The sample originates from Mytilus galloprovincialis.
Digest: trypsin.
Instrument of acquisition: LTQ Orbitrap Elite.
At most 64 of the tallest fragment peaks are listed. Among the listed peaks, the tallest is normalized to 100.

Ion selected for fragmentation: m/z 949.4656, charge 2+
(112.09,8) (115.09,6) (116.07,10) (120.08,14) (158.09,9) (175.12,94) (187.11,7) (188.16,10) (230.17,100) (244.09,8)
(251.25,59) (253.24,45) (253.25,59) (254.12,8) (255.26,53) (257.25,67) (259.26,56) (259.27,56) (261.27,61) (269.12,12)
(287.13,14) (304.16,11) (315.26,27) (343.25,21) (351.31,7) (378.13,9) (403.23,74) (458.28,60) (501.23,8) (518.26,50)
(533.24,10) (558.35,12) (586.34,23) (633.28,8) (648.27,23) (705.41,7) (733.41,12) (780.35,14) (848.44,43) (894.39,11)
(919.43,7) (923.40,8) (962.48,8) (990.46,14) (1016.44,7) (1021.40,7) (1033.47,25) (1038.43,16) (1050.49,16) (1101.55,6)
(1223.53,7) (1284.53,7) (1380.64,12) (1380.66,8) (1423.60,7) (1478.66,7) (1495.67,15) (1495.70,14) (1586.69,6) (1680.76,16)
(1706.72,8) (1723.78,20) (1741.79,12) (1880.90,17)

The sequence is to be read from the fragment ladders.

In neutral form, the 2+ precursor at m/z 949.4656 has a mass of 1896.917 Da.

The y series goes from the C-terminus, and its starting value is water plus a proton (19.018):
y1 175.12: +156.10 = R
y2 304.16: +129.04 = E
y3 403.23: +99.07 = V
y4 518.26: +115.03 = D
y5 633.28: +115.02 = D
y6 780.35: +147.07 = F
y8 1050.49: +270.14 = perhaps N + R (order unknown)
Going from the last y ion to the whole peptide (MH+): 847.43 = a gap that this step does not resolve

b series, reading in from the N-terminus, initial value a proton (1.007):
b1 343.25: +342.24 = L/I with the terminal +229.16
b2 458.28: +115.03 = D
b3 586.34: +128.06 = Q
b4 733.41: +147.07 = F
b5 848.44: +115.03 = D
b6 962.48: +114.04 = N
b? 1380.66: +418.18 = a gap that this step does not resolve
b? 1495.70: +115.04 = D
What remains between the final b ion and the whole peptide (MH+, less water)? 384.21 = a gap that this step does not resolve

From b 962.48, y 780.35 and the neutral mass: 156.10 = R

The peptide matched here is [+229.1629]-LDQFDNRFDDVER; its mass is calculated as 1896.917 Da. Telling L from I takes more than these masses.

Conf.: secure
Ions assigned:
- 112.09: imm R-NH3
- 120.08: imm F
- 158.09: y1-NH3
- 175.12: y1
- 230.17: intact tag
- 244.09: DQ internal
- 287.13: y2-NH3
- 304.16: y2
- 315.26: a1
- 343.25: b1
- 378.13: FDD internal
- 403.23: y3
- 458.28: b2
- 501.23: y4-NH3
- 518.26: y4
- 533.24: FDNR internal
- 558.35: a3
- 586.34: b3
- 633.28: y5
- 705.41: a4
- 733.41: b4
- 780.35: y6
- 848.44: b5
- 919.43: y7-NH3
- 962.48: b6
- 1033.47: y8-NH3
- 1050.49: y8
- 1101.55: b7-NH3
- 1380.66: b9
- 1478.66: b10-NH3
- 1495.70: b10